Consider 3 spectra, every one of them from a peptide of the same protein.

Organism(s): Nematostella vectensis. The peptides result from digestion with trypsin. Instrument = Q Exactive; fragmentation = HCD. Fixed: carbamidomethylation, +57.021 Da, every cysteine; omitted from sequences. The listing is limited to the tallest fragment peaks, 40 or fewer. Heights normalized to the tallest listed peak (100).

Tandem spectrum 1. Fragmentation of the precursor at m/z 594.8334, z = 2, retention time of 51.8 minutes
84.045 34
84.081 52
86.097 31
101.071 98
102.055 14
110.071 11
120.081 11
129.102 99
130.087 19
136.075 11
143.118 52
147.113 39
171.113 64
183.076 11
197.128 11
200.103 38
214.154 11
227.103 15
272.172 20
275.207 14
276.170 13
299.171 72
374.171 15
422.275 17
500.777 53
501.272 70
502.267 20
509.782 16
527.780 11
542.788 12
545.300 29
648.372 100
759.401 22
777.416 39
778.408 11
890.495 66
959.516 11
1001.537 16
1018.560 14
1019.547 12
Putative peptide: VAQLEPEFKK - firm
Peak assignments:
- y(5)+, 648.37
- y(1)-H2O+, 129.10
- imm(Q), 101.07
- b(3)+, 299.17
- y(8)-NH3++, 501.27
- y(7)+, 890.50
- b(2)+, 171.11
- y(8)-H2O++, 500.78
- imm(K-NH3), 84.08
- a(2)+, 143.12
- y(1)+, 147.11
- y(6)+, 777.42
- int(AQ), 200.10
- imm(E-H2O), 84.05
- imm(L/I), 86.10
- y(9)++, 545.30
- y(6)-H2O+, 759.40
- int(PEFK), 502.27
- y(1)-NH3+, 130.09
- y(3)+, 422.28
- y(8)-NH3+, 1001.54
- y(8)++, 509.78
- int(PEF), 374.17
- int(EP), 227.10
- y(8)+, 1018.56
- y(2)+, 275.21
- imm(E), 102.06
- int(FK), 276.17
- imm(F), 120.08

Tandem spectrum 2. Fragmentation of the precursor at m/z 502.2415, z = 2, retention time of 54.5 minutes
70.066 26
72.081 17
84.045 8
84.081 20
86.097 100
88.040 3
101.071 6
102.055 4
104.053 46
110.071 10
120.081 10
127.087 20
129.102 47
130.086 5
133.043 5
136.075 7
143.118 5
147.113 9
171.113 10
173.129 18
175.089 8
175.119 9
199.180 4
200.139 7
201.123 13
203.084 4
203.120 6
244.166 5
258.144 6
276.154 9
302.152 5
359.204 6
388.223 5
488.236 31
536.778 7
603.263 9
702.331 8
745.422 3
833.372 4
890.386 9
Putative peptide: LGMVDPDEK - firm
Peak assignments:
- imm(L/I), 86.10
- y(1)-H2O+, 129.10
- imm(M), 104.05
- y(4)+, 488.24
- imm(P), 70.07
- imm(K-NH3), 84.08
- imm(V), 72.08
- b(2)+, 171.11
- y(5)+, 603.26
- y(1)+, 147.11
- y(8)+, 890.39
- y(2)+, 276.15
- y(6)+, 702.33
- imm(E-H2O), 84.05
- y(2)-H2O+, 258.14
- a(2)+, 143.12
- y(1)-NH3+, 130.09
- b(3)+, 302.15
- y(7)+, 833.37
- imm(E), 102.06
- imm(D), 88.04

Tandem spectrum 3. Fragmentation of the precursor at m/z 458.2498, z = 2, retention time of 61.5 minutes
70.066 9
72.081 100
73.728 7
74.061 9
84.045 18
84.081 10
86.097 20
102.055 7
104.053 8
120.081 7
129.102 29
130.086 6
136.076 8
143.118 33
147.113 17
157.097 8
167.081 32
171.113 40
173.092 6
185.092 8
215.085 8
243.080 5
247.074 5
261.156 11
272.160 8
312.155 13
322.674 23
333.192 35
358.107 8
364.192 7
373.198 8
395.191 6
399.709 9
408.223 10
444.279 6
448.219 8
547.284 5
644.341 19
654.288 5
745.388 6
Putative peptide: VATPVDWK - firm
Peak assignments:
- imm(V), 72.08
- b(2)+, 171.11
- y(2)+, 333.19
- a(2)+, 143.12
- y(1)-H2O+, 129.10
- y(5)++, 322.67
- y(5)+, 644.34
- y(1)+, 147.11
- int(PVD), 312.16
- imm(K-NH3), 84.08
- imm(T), 74.06
- y(7)-H2O++, 399.71
- imm(P), 70.07
- y(3)+, 448.22
- b(3)+, 272.16
- y(6)++, 373.20
- y(6)-H2O++, 364.19
- y(1)-NH3+, 130.09
- int(AT), 173.09
- y(6)+, 745.39
- y(4)+, 547.28

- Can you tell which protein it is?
  Thioredoxin domain-containing protein (NEMVEDRAFT_v1g234225, A7RMT9).

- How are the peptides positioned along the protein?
  VAQLEPEFKK (51-60), LGMVDPDEK (113-121), VATPVDWK (174-181).

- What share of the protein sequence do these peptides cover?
  Residue count: 27 covered of 224 total (12%).